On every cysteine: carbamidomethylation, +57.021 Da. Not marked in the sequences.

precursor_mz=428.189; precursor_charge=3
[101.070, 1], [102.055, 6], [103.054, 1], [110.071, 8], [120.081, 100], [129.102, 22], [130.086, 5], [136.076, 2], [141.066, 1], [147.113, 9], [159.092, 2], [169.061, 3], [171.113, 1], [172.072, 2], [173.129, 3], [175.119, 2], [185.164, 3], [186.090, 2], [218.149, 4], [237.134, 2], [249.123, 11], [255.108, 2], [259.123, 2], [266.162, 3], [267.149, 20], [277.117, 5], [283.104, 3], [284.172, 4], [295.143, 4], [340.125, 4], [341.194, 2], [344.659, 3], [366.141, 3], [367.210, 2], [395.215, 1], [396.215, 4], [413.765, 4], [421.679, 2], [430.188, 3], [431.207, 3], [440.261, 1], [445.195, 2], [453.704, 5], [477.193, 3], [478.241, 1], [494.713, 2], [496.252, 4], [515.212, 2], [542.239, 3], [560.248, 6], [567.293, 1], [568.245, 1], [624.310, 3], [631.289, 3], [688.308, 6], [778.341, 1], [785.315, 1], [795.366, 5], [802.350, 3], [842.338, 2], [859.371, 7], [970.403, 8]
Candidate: FFEGNGAEM(ox)HK 0.99
PTMs: oxidation on M9
Chemical formula: C56H79N15O18S
Protein: hydroxyacylglutathione hydrolase (SMACR_02597, A0A8S9A722)
Organism: Sordaria macrospora
Measured neutral mass: 1281.545 Da
Explained peaks:
- 102.055: imm. E
- 110.071: imm. H
- 120.081: imm. F
- 129.102: y1-H2O
- 130.086: y1-NH3
- 147.113: y1
- 172.072: internal-GN
- 249.123: internal-FE-CO
- 266.162: y2-H2O
- 267.149: a2
- 277.117: internal-FE
- 284.172: y2
- 295.143: b2
- 344.659: y6^2+
- 367.210: y3-CH4SO
- 421.679: y8-NH3^2+
- 430.188: y8^2+
- 431.207: y3
- 494.713: y9^2+
- 496.252: y4-CH4SO
- 542.239: y4-H2O
- 560.248: y4
- 568.245: y10^2+
- 624.310: y6-CH4SO
- 631.289: y5
- 688.308: y6
- 785.315: y7-NH3
- 802.350: y7
- 842.338: y8-NH3
- 859.371: y8
- 970.403: y9-H2O

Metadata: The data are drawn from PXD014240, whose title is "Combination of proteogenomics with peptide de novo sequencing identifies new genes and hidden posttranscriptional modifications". Source organism: Sordaria macrospora. Recorded for this sample: strain: R19027 (wild type); genotype: wild type; genome: PRJNA391581; material: mycelium; time: 7 days; medium: BMM liquid medium; method: trypsin digestion, pH 8. The proteins underwent trypsin digestion.